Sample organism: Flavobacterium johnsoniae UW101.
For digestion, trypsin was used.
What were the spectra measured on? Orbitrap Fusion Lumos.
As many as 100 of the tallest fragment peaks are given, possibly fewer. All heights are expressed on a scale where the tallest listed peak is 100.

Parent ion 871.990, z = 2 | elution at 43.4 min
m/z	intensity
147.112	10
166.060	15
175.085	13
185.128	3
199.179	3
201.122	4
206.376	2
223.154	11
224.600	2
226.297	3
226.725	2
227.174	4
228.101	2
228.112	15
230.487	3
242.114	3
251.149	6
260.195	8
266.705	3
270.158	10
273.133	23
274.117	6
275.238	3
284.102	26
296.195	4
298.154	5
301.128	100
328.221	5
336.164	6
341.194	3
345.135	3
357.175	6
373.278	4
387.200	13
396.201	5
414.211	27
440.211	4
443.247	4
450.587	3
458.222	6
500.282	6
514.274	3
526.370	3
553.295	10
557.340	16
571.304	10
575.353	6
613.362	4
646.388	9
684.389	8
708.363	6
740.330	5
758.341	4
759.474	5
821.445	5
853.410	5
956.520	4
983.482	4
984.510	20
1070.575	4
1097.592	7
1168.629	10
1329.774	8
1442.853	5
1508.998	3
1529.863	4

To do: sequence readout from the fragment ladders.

The uncharged mass of the precursor at m/z 871.990 (2+) is 1741.965 Da.

y ladder, starting at 19.018 for water plus a proton, read from the C-terminus:
y1 147.112: +128.094 = K
y2 260.195: +113.083 = L/I
y3 373.278: +113.083 = L/I
y 575.353: +202.075 = possibly A + M, or D + S (order not shown)
y 646.388: +71.035 = A
y 759.474: +113.086 = L/I
y 1329.774: +570.300 = a stretch that the mass alone does not identify
y 1442.853: +113.079 = L/I
From the last y ion up to MH+: 300.12 = possibly H + Y, or N + W (order not shown)

Reading from the N-terminal end, the b series starts at a proton (1.007):
b2 301.128: +300.121 = possibly H + Y, or N + W (order not shown)
b3 414.211: +113.083 = L/I
b 758.341: +344.130 = a stretch that the mass alone does not identify
b 984.510: +226.169 = possibly L/I + L/I
b 1097.592: +113.082 = L/I
b 1168.629: +71.037 = A

Reading, N- to C-terminus: <300.121>L<344.130><226.169>LA<202.075>LLK (unresolved stretches are given as masses). Leu and Ile weigh the same, so both are written L.

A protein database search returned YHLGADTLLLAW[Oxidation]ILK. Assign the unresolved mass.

Gap 300.121 -> YH (300.122)
Gap 344.130 -> GADT (344.133)
Gap 226.169 -> LL (226.168)
Gap 202.075 -> W[Oxidation] (202.074)
The peptide's calculated mass is 1741.977 Da.

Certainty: 0.90
Interpreted peaks: y1 147.112 | int(LA) 185.128 | int(LL-CO) 199.179 | int(HL-CO) 223.154 | int(LL) 227.174 | int(HL) 251.149 | y2 260.195 | a2 273.133 | int(AW[Oxidation]) 274.117 | b2 301.128 | int(TLL) 328.221 | int(LGAD) 357.175 | y3 373.278 | int(LAW[Oxidation]) 387.200 | b3-H2O 396.201 | b3 414.211 | int(DTLL) 443.247 | int(LLAW[Oxidation]) 500.282 | y4-H2O 557.340 | y4 575.353 | y5 646.388 | b7-H2O 740.330 | b7 758.341 | y6 759.474 | b8-H2O 853.410 | a9 956.520 | b9 984.510 | b10 1097.592 | b11 1168.629 | y12 1329.774 | y13 1442.853